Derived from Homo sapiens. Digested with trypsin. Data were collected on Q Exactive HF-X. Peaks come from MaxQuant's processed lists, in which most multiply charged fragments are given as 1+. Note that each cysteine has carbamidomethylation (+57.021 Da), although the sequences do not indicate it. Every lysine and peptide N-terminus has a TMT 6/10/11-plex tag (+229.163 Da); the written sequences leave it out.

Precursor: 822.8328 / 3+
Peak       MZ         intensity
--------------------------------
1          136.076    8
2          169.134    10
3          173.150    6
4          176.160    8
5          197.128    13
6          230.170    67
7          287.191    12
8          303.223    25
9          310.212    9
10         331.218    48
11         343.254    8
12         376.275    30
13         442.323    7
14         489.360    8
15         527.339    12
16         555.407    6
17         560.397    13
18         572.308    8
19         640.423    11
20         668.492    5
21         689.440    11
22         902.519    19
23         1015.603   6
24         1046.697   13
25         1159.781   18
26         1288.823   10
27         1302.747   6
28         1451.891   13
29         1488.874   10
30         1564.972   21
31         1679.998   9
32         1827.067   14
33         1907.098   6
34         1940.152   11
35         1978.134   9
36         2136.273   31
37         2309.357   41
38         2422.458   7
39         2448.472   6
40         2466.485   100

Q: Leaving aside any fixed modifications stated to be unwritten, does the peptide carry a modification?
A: Modifications to report: none.

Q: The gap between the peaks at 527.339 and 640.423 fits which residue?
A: The difference is 113.084, which corresponds to leucine or isoleucine (L/I), residue mass 113.084.

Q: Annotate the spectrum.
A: 376.28 y1 +K, 489.36 y2 +I, 560.40 y3 +A, 689.44 y4 +E, 1046.70 y5 +K, 1159.78 y6 +I, 1288.82 y7 +E, 1451.89 y8 +Y, 1564.97 y9 +I, 1680.00 y10 +D, 1827.07 y11 +F, 1940.15 y12 +L, 2136.27 y14 +PV, 331.22 b1 +T, 527.34 b3 +PV, 640.42 b4 +L, 902.52 b6 +FD, 1015.60 b7 +I, 1907.10 b12, 1978.13 b13 +A, 303.22 a1, 2466.49 prec, 169.13 internal PV-CO, 197.13 internal PV, 310.21 internal PVL, 572.31 internal PVLFD, 136.08 immonium Y, 230.17 cleaved tag

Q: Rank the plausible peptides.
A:
- TPVLFDIYEIKEAIK [99%]

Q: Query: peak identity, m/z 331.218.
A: Peak m/z 331.218 -> b1: the first residue (T), charge 1+.

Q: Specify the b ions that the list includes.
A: b1, b3, b4, b6, b7, b12 and b13.

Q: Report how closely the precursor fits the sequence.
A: The computed m/z is 822.8324; the error is therefore +0.5 ppm.

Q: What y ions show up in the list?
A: y1, y2, y3, y4, y5, y6, y7, y8, y9, y10, y11, y12 and y14.